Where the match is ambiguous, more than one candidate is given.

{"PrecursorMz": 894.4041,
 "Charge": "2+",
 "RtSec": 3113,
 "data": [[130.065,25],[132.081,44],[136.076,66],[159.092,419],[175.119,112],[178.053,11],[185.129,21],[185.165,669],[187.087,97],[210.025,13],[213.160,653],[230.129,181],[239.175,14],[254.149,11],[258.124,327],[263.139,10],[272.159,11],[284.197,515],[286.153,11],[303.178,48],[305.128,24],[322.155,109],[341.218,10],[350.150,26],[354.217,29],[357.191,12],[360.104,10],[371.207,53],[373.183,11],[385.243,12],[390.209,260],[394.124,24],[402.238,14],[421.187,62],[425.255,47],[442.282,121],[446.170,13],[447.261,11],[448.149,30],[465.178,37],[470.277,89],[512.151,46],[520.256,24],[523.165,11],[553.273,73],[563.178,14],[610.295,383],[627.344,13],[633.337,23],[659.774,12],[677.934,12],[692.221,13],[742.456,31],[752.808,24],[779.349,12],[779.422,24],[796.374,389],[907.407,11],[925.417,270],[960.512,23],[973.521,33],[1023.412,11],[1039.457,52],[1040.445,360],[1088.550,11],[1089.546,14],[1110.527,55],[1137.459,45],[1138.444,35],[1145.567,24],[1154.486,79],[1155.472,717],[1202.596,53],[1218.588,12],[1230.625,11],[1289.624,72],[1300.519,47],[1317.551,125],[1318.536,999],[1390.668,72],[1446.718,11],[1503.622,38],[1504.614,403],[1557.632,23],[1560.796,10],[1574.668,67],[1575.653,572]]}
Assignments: 136.08: Imm-Y, 159.09: Imm-W, 175.12: y1, 185.13: internal IA, 185.17: a2, 213.16: b2, 230.13: internal AW-CO, 258.12: internal AW, 284.20: b3, 286.15: y2-NH3, 303.18: y2, 322.16: internal WY-CO, 350.15: internal WY, 360.10: internal DN[Deamidated]E, 371.21: internal IAW, 373.18: y3-NH3, 390.21: y3, 394.12: internal YDN[Deamidated], 421.19: internal AWY, 442.28: a4, 465.18: internal WYD, 470.28: b4, 523.17: internal YDN[Deamidated]E, 553.27: y4, 610.30: y5, 633.34: b5, 659.77: y10 2+, 752.81: y11 2+, 779.35: y6-NH3, 796.37: y6, 907.41: y7-H2O, 925.42: y7, 1023.41: y8-NH3, 1040.45: y8, 1137.46: y9-H2O, 1138.44: y9-NH3, 1155.47: y9, 1300.52: y10-H2O, 1318.54: y10, 1504.61: y11, 1557.63: y12-H2O, 1575.65: y12
Top hit: VIAWYDN[Deamidated]EWGYSQR
Est. probability: 99%
PTMs: deamidation on N7 | Elemental formula: C83H110N20O25 | Calculated mass: 1786.7951 Da | Bond coverage: 12 of 13

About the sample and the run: This one is from Synechocystis sp. PCC 6803 substr. GT-I. The digesting enzyme was trypsin. Note that the data were acquired on Q Exactive HF with HCD fragmentation.